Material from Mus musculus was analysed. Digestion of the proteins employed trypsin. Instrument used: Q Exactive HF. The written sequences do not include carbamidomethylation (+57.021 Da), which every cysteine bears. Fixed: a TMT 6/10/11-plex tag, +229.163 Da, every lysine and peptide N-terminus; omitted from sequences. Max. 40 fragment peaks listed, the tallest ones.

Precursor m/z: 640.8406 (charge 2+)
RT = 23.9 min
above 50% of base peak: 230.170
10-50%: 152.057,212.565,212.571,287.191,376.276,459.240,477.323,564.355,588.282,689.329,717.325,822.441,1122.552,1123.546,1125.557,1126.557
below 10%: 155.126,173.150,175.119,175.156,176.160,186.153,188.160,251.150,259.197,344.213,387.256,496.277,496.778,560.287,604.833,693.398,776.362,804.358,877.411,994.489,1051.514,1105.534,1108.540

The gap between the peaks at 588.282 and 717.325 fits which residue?
Gap: 129.043 | Match: glutamate (E) | Residue mass: 129.043

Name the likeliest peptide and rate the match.
GEDGESTK
Confidence: almost certain, 99%
Other possibilities: none close

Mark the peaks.
whole tag: 230.170
a1: 259.197
b1: 287.191
y1: 376.276
y2: 477.323
a4: 560.287
y3: 564.355
b4: 588.282
a5: 689.329
y4: 693.398
b5: 717.325
a6: 776.362
b6: 804.358
y7: 994.489

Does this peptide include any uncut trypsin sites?
No, none.

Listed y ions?
y1, y2, y3, y4 and y7.

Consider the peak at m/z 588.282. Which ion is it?
The ion at m/z 588.282 is b4, corresponding to the first 4 residues (GEDG), charge 1+.